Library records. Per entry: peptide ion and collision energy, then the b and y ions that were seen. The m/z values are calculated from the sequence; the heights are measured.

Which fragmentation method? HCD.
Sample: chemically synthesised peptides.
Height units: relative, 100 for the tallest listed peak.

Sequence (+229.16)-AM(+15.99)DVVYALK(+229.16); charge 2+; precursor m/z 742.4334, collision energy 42
1036.624|5% [y7] / 995.507|2% [b7] / 924.470|3% [b6] /
921.597|11% [y6] / 822.529|15% [y5] / 761.406|8% [b5] /
723.460|36% [y4] / 662.338|11% [b4] / 563.270|26% [b3] /
560.397|44% [y3] / 489.360|51% [y2] / 448.243|3% [b2] /
376.276|100% [y1] / 301.207|64% [b1]